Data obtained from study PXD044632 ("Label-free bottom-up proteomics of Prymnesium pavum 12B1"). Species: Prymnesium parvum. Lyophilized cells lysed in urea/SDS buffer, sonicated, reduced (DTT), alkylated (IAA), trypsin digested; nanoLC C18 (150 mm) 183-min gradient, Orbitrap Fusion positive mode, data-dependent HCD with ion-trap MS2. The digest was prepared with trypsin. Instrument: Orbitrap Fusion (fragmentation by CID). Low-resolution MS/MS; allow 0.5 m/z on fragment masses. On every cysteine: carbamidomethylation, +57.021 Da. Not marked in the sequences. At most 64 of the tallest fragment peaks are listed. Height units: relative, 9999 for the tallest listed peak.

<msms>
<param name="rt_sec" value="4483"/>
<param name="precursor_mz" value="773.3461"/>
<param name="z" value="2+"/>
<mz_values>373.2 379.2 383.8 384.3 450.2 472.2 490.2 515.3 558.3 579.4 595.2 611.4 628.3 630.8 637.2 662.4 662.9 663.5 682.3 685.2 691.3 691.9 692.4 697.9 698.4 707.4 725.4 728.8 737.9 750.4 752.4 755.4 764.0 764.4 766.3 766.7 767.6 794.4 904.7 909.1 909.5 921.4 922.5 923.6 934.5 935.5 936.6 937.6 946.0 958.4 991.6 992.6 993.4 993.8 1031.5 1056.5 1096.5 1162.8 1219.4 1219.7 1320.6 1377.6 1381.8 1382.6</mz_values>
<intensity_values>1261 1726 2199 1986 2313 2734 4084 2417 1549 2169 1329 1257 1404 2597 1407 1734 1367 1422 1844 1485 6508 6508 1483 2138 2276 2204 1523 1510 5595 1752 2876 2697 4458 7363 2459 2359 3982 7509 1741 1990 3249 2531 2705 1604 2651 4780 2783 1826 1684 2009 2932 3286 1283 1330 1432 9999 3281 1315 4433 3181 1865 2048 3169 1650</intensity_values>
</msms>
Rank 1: APGTYFDSQEAGFR
Assignment confidence: 0.99
Mods: none | Elemental formula: C69H96N18O23 | Cleavages seen: 11 of 13 | Protein match: Uncharacterized protein (AB1Y20_001099, A0AB34KAA6) | Position in protein: 510-523 | Organism: Prymnesium parvum | Observed mass: 1544.678 Da | Order not fixed by the main ion series: G12-R14
Peak annotations: y9 (1056.5); y7 (794.4); precursor-18^2 (764.4); y13^2 (737.9); y10 (1219.4); b5 (490.2); b10 (1096.5); y8 (909.5); b7 (752.4); b5-18 (472.2); y4 (450.2); y6 (707.4); y5 (579.4); y12 (1377.6); y11 (1320.6); y3 (379.2); b6 (637.2)